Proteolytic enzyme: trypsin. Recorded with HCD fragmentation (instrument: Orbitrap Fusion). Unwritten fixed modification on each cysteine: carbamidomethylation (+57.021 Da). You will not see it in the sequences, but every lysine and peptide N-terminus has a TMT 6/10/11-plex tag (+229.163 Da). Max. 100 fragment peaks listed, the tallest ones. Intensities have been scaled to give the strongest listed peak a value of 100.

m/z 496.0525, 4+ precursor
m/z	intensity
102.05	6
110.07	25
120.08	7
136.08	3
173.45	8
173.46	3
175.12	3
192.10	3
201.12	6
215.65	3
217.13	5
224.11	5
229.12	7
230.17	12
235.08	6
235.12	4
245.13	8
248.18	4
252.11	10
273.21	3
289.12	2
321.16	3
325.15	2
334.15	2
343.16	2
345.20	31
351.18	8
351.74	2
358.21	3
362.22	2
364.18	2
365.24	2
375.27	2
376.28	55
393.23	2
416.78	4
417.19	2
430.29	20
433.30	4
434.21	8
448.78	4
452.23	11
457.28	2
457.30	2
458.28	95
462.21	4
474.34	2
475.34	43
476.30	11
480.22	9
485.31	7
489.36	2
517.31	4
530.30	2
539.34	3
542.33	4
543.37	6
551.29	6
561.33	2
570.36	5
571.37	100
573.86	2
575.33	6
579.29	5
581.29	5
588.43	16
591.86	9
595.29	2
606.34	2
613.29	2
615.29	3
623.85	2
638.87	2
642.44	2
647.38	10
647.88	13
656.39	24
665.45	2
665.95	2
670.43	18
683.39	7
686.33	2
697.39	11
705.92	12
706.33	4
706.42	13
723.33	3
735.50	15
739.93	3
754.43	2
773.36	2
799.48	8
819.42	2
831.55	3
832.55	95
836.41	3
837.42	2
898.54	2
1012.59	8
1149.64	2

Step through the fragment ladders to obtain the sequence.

With a charge of 4+, the precursor at m/z 496.0525 amounts to 1980.181 Da as a neutral molecule.

Beginning at water plus a proton (19.018), read the y ions from the C-terminus:
y1 376.28: +357.26 = K(+229.16)
y2 475.34: +99.06 = V
y3 588.43: +113.09 = L/I
y4 735.50: +147.07 = F
y5 832.55: +97.05 = P
Step from the final y ion to the whole peptide (MH+): 1148.64 = an unresolved gap

Here is the b series, read from the N-terminus and starting from a proton (1.007):
b1 345.20: +344.19 = D with the terminal +229.16
b2 458.28: +113.08 = L/I
b3 571.37: +113.09 = L/I
b4 670.43: +99.06 = V
b5 799.48: +129.05 = E
b6 898.54: +99.06 = V
b7 1012.59: +114.05 = N
b8 1149.64: +137.05 = H

Spectrum assigned to DILVEVNHPFIVK (calc. 1980.181 Da). The masses do not tell L from I, so that choice is not read from the ladders.

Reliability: 0.99
Fragment ions: Imm-E = 102.05, Imm-H = 110.07, Imm-F = 120.08, int VE-28 = 201.12, int PF-28 = 217.13, int NH-28 = 224.11, int VE = 229.12, tag ion = 230.17, int HP = 235.12, int PF = 245.13, int NH = 252.11, int EVN-18 = 325.15, int EVN = 343.16, b1 = 345.20, int VNH = 351.18, int PFI = 358.21, y1 = 376.28, y5^2 = 416.78, a2 = 430.29, int PFIV = 457.28, b2 = 458.28, y2 = 475.34, int EVNH = 480.22, y6^2 = 485.31, y7^2 = 542.33, a3 = 543.37, b3 = 571.37, b8^2 = 575.33, y3 = 588.43, y8^2 = 591.86, b9^2 = 623.85, a4 = 642.44, y9-18^2 = 647.38, y9-18^2 M+1 = 647.88, y9^2 = 656.39, b4 = 670.43, b10^2 = 697.39, y10^2 = 705.92, y10^2 M+1 = 706.42, y4 = 735.50, b5 = 799.48, y5 = 832.55, b6 = 898.54, b7 = 1012.59, b8 = 1149.64